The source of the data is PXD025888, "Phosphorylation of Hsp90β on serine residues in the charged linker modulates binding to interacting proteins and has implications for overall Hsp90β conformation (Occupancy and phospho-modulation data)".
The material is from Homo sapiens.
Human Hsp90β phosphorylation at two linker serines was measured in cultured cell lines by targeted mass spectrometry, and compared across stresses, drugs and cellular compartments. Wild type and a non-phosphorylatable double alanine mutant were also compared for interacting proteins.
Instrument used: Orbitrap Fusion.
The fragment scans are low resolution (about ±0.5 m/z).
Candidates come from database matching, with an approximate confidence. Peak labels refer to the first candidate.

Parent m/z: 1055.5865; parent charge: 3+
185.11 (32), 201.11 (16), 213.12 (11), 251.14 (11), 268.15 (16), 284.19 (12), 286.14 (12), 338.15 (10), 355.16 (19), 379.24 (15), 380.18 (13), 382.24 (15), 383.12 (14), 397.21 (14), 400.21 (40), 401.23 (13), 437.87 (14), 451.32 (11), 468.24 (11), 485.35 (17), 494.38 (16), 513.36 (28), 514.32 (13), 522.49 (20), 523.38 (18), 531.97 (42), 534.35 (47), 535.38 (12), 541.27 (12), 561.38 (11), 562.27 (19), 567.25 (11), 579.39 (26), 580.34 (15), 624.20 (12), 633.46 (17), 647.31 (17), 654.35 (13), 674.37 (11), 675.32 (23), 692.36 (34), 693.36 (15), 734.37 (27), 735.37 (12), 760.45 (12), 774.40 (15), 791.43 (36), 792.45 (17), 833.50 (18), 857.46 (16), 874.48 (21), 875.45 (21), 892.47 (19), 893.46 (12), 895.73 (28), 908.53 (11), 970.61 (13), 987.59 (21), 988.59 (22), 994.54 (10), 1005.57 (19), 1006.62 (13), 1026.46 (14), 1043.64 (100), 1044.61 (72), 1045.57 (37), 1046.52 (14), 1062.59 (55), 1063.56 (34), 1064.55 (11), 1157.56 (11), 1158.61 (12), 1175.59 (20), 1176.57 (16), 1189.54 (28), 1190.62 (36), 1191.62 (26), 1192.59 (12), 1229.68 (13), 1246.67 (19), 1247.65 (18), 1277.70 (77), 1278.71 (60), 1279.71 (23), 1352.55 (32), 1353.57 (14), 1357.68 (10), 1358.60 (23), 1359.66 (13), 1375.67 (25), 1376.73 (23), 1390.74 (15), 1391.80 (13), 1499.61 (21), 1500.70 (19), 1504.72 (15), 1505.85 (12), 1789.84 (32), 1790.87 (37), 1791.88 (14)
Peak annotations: y2 +EK[Label:13C(6)15N(2)] (284.19) | y3 +L (397.21) | y4 +H (534.35) | y5 +V (633.46) | y6 +T (734.37) | y7 +V (833.50) | y9 +PL (1043.64) | y9^2+ (522.49) | y10 +F (1190.62) | y11 +S (1277.70) | y12 +I (1390.74) | y13 +N (1504.72) | y16 +PST (1789.84) | y16^2+ (895.73) | b3 +QLH (379.24) | b6 +EAI (692.36) | b7 +V (791.43) | b8 +T (892.47) | b9 +L (1005.57) | b10 +G (1062.59) | b10^2+ (531.97) | b11 +L (1175.59) | b12 +A (1246.67) | b13 +E (1375.67) | b5-NH3 (562.27) | b6-H2O (674.37) | b6-NH3 (675.32) | b7-NH3 (774.40) | b8-H2O (874.48) | b9-H2O (987.59) | b11-NH3 (1158.61) | b12-NH3 (1229.68) | b5 or b11-H2O^2+ (579.39) | b11-H2O or b22-H2O^2+ (1157.56) | y4 isotope (535.38) | b6 isotope (693.36) | y6 isotope (735.37) | b7 isotope (792.45) | b8 isotope (893.46) | b9 isotope (1006.62) | y9 isotope (1044.61) | b10 isotope (1063.56) | b11 isotope (1176.57) | y10 isotope (1191.62) | b12 isotope (1247.65) | y11 isotope (1278.71) | b13 isotope (1376.73) | y12 isotope (1391.80) | y16 isotope (1790.87)
Suggested sequence: QLHEAIVTLGLAEPSTNISFPLVTVHLEK[Label:13C(6)15N(2)]
How sure: near certain, 99%
Close rivals: none in contention
Modifications: a heavy SILAC label on K29
Error: +0.1 ppm
Intensity explained: 61%
Bond coverage: 20 of 28
Taxon: Homo sapiens
Measured neutral mass: 3163.738 Da